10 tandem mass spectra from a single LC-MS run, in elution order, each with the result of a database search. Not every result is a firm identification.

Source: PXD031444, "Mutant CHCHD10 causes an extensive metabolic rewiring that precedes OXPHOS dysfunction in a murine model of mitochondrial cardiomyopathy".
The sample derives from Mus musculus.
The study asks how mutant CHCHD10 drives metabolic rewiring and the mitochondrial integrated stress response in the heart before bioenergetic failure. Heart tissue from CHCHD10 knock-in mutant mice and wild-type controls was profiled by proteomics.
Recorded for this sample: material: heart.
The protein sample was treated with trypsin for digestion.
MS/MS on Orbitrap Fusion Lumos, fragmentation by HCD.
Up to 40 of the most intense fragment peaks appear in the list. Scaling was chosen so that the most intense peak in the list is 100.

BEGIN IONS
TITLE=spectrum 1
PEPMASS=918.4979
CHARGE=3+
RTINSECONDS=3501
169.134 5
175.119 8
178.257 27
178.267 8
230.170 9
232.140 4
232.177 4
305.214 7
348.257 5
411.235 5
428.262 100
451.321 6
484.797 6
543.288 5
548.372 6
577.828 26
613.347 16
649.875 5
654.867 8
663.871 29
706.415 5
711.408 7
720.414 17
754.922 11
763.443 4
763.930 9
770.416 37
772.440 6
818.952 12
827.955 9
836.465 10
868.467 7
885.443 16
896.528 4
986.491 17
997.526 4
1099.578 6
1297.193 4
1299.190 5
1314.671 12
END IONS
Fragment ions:
175.119,y1 +R
232.140,y2 +G
428.262,y4 +PV
543.288,y5 +D
770.416,y7 +NI
885.443,y8 +N[Deamidated]
986.491,y9 +T
1099.578,y10 +I
1314.671,y12 +SQ
484.797,b3^2+ +[TMTpro]-K[TMTpro]AC[Carbamidomethyl]
577.828,b5^2+ +AD
613.347,b6^2+ +A
663.871,b7^2+ +T
720.414,b8^2+ +L
763.930,b9^2+ +S
827.955,b10^2+ +Q
411.235,y4-NH3
654.867,b7-H2O^2+
711.408,b8-H2O^2+
754.922,b9-H2O^2+
818.952,b10-H2O^2+
305.214,whole tag
First choice: [TMTpro]-K[TMTpro]AC[Carbamidomethyl]ADATLSQITN[Deamidated]NIDPVGR
P(correct): 95%
From protein: Guanine nucleotide-binding protein G(I)/G(S)/G(T) subunit beta-1 (Gnb1, P62874)
Stretches of unproven order: K1-C3, A4-D5, N14-I15, P17-V18

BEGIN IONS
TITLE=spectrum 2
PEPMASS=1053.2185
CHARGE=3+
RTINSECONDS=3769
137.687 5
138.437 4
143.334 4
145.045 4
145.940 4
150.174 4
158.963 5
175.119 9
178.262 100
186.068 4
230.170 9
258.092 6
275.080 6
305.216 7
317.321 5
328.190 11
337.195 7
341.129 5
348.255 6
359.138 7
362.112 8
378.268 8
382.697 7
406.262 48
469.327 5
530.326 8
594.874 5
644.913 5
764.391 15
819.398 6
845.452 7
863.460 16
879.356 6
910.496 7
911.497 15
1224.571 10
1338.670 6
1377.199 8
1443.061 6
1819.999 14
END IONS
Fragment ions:
175.119,y1 +R
530.326,y4 +EII
819.398,y6 +C[Carbamidomethyl]E
1819.999,y13
910.496,y13^2+
406.262,b1 +[TMTpro]-T
764.391,b4 +PC[Carbamidomethyl]T
863.460,b5 +V
1224.571,b8 +SC[Carbamidomethyl]N
845.452,b5-H2O
378.268,a1
341.129,int. PC[Carbamidomethyl]T-H2O
359.138,int. PC[Carbamidomethyl]T
362.112,int. SC[Carbamidomethyl]N
305.216,whole tag
First choice: [TMTpro]-TPC[Carbamidomethyl]TVSC[Carbamidomethyl]NIPVVSGK[TMTpro]EC[Carbamidomethyl]EEIIR isolated at M+1
P(correct): 90%
From protein: Fibrinogen beta chain (Fgb, Q8K0E8)
Stretches of unproven order: P2-T4, S6-N8, P10-E16, C17-E18, E19-I21

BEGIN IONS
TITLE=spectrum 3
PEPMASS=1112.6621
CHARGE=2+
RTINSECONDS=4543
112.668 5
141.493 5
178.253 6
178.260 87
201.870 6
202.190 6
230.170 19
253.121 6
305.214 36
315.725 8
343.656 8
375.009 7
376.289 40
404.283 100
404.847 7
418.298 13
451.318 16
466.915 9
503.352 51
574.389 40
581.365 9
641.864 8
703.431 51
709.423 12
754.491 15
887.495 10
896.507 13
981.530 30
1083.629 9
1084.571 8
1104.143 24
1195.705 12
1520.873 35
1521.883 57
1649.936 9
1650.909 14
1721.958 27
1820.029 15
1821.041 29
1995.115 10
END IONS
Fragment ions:
451.318,y1 +K[TMTpro]
754.491,y3 +FR
1195.705,y7
1520.873,y10 +PVE
1649.936,y11 +E
1820.029,y13 +VA
404.283,b1 +[TMTpro]-V
503.352,b2 +V
574.389,b3 +A
703.431,b4 +E
376.289,a1
305.214,whole tag
1521.883,y10 M+1
1821.041,y13 M+1
First choice: [TMTpro]-VVAEPVELAQEFRK[TMTpro] isolated at M+1
P(correct): 99%
From protein: NADH dehydrogenase [ubiquinone] iron-sulfur protein 3, mitochondrial (Ndufs3, Q9DCT2)
Stretches of unproven order: P5-E7, L8-E11, F12-R13

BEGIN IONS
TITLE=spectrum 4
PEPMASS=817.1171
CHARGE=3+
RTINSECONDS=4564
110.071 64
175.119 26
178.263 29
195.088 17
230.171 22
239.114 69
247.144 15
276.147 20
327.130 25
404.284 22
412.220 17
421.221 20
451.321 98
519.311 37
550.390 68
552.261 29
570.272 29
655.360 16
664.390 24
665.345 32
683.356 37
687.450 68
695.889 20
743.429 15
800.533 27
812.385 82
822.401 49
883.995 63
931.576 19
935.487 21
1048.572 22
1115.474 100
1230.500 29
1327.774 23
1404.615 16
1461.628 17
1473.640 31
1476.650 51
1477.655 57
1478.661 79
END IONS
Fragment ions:
451.321,y1 +K[TMTpro]
550.390,y2 +V
687.450,y3 +H
800.533,y4 +L
931.576,y5 +M
1327.774,y9
664.390,y9^2+
883.995,y14^2+
239.114,b2 +HT
570.272,b5 +VTM
683.356,b6 +I
421.221,b4-H2O
552.261,b5-H2O
665.345,b6-H2O
655.360,a6
327.130,int. PGDG
110.071,H immonium
First choice: HTVTMIPGDGIGPELMLHVK[TMTpro]
P(correct): 90%
From protein: Isocitrate dehydrogenase [NAD] subunit gamma 1, mitochondrial (Idh3g, P70404)
Stretches of unproven order: H1-T2, V3-M5, P7-I11, G12-L15

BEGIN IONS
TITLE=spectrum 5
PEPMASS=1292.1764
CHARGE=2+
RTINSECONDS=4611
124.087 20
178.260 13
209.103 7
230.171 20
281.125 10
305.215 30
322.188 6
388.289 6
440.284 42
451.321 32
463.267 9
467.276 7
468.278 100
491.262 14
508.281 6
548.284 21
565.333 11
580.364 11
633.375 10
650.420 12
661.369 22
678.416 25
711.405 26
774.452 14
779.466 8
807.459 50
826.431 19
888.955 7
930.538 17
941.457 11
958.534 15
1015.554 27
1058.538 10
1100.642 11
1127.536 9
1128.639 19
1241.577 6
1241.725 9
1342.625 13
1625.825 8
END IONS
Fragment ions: no ion series assigned
First choice: none found

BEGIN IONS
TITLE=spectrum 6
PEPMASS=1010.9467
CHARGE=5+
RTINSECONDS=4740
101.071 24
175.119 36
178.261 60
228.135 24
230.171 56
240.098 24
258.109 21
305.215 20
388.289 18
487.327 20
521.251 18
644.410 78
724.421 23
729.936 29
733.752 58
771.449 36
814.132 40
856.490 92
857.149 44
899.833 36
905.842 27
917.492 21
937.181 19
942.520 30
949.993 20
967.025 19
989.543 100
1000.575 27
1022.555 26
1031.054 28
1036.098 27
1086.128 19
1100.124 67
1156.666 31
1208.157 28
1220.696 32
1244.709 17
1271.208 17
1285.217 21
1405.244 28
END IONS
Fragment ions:
175.119,y1 +R
644.410,y6
856.490,y8 +PD
487.327,b3^2+ +[TMTpro]-K[TMTpro]VH
1000.575,b11^2+
1036.098,b12^2+ +A
1100.124,b13^2+ +Q
733.752,b13^3+
1156.666,b14^2+ +L
771.449,b14^3+
1220.696,b15^2+ +Q
814.132,b15^3+
1285.217,b16^2+ +E
857.149,b16^3+
899.833,b17^3+ +Q
942.520,b18^3+ +Q
228.135,int. QV
240.098,int. QE-H2O
258.109,int. QE
101.071,Q immonium
305.215,whole tag
First choice: [TMTpro]-K[TMTpro]VHEEEIRELQAQLQEQQVQVEMDM[Oxidation]SK[TMTpro]PDLTAALR isolated at M+2
P(correct): 40%
Other candidates: [TMTpro]-K[TMTpro]VHEEEIRELQAQLQEQQVQVEM[Oxidation]DMSK[TMTpro]PDLTAALR isolated at M+2 (prob. 35%); something else (prob. 25%)
Localization is not certain.

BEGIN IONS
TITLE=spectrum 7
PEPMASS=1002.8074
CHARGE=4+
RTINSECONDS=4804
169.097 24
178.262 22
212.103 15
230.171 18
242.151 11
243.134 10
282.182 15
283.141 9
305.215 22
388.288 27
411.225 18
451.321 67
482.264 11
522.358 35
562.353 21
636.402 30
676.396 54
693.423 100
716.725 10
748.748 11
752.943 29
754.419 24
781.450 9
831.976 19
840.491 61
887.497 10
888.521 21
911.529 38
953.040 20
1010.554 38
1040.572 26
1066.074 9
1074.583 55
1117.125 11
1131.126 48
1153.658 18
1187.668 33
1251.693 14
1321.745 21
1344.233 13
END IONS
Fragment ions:
451.321,y1 +K[TMTpro]
522.358,y2 +A
636.402,y3 +N
693.423,y4 +G
840.491,y5 +F
911.529,y6 +A
1040.572,y7 +E
1153.658,y8 +L
1321.745,y10 +PA
562.353,b2 +K[TMTpro]E
676.396,b3 +N
887.497,b5 +PN
752.943,b8^2+ +ANK[TMTpro]
781.450,b9^2+ +G
831.976,b10^2+ +T
888.521,b11^2+ +L
953.040,b12^2+ +E
1010.554,b13^2+ +D
1074.583,b14^2+ +Q
716.725,b14^3+
1131.126,b15^2+ +I
754.419,b15^3+
1187.668,b16^2+ +I
1251.693,b17^2+ +Q
1344.233,b19^2+ +AN
1066.074,b14-NH3^2+
169.097,int. PA
212.103,int. NP
242.151,int. QI
243.134,int. LE
282.182,int. PAL
283.141,int. PNA
411.225,int. PALE
482.264,int. PALEA
305.215,whole tag
First choice: K[TMTpro]ENPNANK[TMTpro]GTLEDQIIQANPALEAFGNAK[TMTpro]
P(correct): 65%
Other candidates: [TMTpro]-KENPNANK[TMTpro]GTLEDQIIQANPALEAFGNAK[TMTpro] (prob. 35%)
Localization is not certain.
From protein: Myosin-6 (Myh6, Q02566)

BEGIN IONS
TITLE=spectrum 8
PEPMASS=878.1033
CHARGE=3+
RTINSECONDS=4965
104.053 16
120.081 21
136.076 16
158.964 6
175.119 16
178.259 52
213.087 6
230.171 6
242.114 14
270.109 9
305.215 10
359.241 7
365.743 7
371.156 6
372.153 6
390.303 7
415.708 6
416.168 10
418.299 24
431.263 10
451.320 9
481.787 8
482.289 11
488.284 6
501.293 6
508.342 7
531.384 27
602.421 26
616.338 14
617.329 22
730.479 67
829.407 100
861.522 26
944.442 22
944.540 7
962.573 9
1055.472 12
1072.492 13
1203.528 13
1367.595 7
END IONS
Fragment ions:
175.119,y1 +R
359.241,y3 +AL
488.284,y4 +E
617.329,y5 +E
829.407,y7 +PD
944.442,y8 +D
1072.492,y9 +Q
418.299,b1 +[TMTpro]-I
531.384,b2 +L
602.421,b3 +A
730.479,b4 +Q
861.522,b5 +M
962.573,b6 +T
1055.472,y9-NH3
390.303,a1
213.087,int. DP
104.053,M immonium
136.076,Y immonium
305.215,whole tag
First choice: [TMTpro]-ILAQMTGTEYM[Oxidation]QDPDEEALR isolated at M+1
P(correct): 90%
From protein: LIM domain-binding protein 3 (Ldb3, Q9JKS4)
Stretches of unproven order: G7-M11, P14-D15, A18-L19

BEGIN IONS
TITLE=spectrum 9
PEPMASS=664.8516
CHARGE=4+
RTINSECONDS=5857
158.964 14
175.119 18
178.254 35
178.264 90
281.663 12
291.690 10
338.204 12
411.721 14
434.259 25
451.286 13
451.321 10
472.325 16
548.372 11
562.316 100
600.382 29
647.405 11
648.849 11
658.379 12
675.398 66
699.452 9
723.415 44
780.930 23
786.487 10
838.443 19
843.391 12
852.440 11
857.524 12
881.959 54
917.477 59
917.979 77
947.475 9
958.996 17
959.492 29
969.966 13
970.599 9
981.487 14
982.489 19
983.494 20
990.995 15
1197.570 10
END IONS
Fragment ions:
175.119,y1 +R
472.325,y4 +ALL
600.382,y5 +Q
699.452,y6 +V
786.487,y7 +S
857.524,y8 +A
970.599,y9 +L
723.415,y13^2+
780.930,y14^2+ +D
838.443,y15^2+ +D
881.959,y16^2+ +S
917.477,y17^2+ +A
990.995,y18^2+ +M[Oxidation]
434.259,b1 +[TMTpro]-E
562.316,b2 +Q
675.398,b3 +L
843.391,b12^2+
958.996,y18-CH4SO^2+
982.489,y18-NH3^2+
658.379,b3-NH3
969.966,b15-H2O^2+
647.405,a3
917.979,y17^2+ M+1
959.492,y18-CH4SO^2+ M+1
First choice: [TMTpro]-EQLM[Oxidation]ASDDFGRDLASVQALLR isolated at M+1
P(correct): 99%
From protein: Spectrin alpha chain, non-erythrocytic 1 (Sptan1, P16546)
Stretches of unproven order: F9-D12, A18-L20

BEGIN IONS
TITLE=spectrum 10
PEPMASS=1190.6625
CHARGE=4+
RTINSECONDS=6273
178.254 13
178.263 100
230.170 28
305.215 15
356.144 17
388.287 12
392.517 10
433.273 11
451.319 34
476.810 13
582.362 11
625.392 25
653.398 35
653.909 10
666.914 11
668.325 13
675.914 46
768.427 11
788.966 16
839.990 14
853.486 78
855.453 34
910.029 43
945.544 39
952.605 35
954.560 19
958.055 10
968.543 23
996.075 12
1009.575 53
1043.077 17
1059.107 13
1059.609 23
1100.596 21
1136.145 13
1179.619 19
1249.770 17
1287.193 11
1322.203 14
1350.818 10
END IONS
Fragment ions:
451.319,y1 +K[TMTpro]
582.362,y2 +M
653.398,y3 +A
768.427,y4 +D
855.453,y5 +S
968.543,y6 +I
1043.077,y14^2+
1100.596,y15^2+ +N[Deamidated]
1179.619,y17^2+ +SA
1322.203,y20^2+ +ATI
433.273,b1 +[TMTpro]-Q
952.605,b3 +SK[TMTpro]
476.810,b3^2+
1249.770,b6 +PVT
625.392,b6^2+
1350.818,b7 +T
675.914,b7^2+
788.966,b9^2+ +PE
853.486,b10^2+ +E
910.029,b11^2+ +I
945.544,b12^2+ +A
1009.575,b13^2+ +Q
1059.107,b14^2+ +V
666.914,b7-H2O^2+
1136.145,b16-H2O^2+
356.144,int. PEE
668.325,int. PEEIAQ
305.215,whole tag
1059.609,b14^2+ M+1
First choice: [TMTpro]-QSK[TMTpro]PVTTPEEIAQVATISAN[Deamidated]GDK[TMTpro]DIGNIISDAMK[TMTpro]
P(correct): 95%
From protein: 60 kDa heat shock protein, mitochondrial (Hspd1, P63038)
Stretches of unproven order: S2-K3, P4-T6, P8-E9, A15-I17, S18-A19, G21-I28